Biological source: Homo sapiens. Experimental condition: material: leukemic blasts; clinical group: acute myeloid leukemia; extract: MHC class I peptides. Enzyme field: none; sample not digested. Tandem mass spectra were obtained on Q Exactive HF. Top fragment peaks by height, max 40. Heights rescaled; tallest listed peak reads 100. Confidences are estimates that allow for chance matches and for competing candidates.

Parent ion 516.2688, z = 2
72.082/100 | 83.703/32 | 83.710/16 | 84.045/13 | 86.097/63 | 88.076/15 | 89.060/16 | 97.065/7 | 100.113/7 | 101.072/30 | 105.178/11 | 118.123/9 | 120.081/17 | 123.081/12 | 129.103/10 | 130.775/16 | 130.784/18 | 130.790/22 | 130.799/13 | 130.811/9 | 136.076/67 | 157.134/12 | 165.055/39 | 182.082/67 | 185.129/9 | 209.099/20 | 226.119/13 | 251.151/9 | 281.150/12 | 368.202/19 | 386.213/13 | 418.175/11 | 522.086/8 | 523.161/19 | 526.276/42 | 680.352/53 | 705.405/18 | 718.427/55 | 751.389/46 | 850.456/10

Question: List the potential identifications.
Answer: HLQFPGAVY (very strong, 99%)

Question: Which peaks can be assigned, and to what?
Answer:
immonium V: 72.082
immonium Q-NH3: 84.045
immonium L/I: 86.097
immonium Q: 101.072
immonium F: 120.081
immonium Y: 136.076
y1: 182.082
int(PGA): 226.119
b2: 251.151
y2: 281.150
b4: 526.276
b6: 680.352
b7: 751.389
b8: 850.456

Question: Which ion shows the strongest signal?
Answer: At m/z 72.082 the ion is immonium V, which denotes the immonium ion of valine.